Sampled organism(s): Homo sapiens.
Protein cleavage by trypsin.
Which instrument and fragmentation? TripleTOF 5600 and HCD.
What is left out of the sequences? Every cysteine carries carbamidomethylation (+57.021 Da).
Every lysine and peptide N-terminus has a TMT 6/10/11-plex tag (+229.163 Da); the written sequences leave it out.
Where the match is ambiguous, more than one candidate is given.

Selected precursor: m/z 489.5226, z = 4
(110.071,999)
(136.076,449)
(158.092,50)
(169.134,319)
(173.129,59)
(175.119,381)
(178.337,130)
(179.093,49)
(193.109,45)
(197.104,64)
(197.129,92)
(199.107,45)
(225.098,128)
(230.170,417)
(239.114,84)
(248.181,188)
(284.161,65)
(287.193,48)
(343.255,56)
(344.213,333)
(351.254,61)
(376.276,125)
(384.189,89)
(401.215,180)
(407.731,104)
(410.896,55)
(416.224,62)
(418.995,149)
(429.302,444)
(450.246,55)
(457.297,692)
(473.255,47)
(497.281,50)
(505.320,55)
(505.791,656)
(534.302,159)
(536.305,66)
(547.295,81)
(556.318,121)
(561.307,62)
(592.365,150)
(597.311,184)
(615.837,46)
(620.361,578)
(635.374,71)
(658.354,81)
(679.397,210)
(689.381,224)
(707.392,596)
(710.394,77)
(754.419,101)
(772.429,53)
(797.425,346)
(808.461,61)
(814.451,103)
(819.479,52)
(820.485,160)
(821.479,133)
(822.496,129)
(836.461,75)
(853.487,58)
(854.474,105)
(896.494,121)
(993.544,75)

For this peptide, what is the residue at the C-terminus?
Arginine, i.e. R.

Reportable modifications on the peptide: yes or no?
No, nothing to report.

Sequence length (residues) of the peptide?
Residues: 16.

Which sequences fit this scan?
GGIYSHTPVSLGRPER 0.99

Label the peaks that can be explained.
110.071 (Imm-H) | 136.076 (Imm-Y) | 158.092 (y1-NH3) | 169.134 (internal-PV-CO) | 175.119 (y1) | 197.104 (internal-SH-CO) | 197.129 (internal-PV) | 199.107 (internal-TP) | 225.098 (internal-SH) | 230.170 (tag ion) | 239.114 (internal-HT) | 284.161 (internal-PVS) | 287.193 (b1) | 344.213 (b2) | 384.189 (y3-NH3) | 401.215 (y3) | 407.731 (y7^2) | 429.302 (a3) | 457.297 (b3) | 473.255 (b7^2) | 497.281 (y9-NH3^2) | 505.791 (y9^2) | 556.318 (y10^2) | 592.365 (a4) | 597.311 (y5-NH3) | 615.837 (y11-H2O^2) | 620.361 (b4) | 679.397 (a5) | 689.381 (b5-H2O) | 707.392 (b5) | 710.394 (y6-NH3) | 797.425 (y7-NH3) | 814.451 (y7) | 896.494 (y8-NH3) | 993.544 (y9-NH3)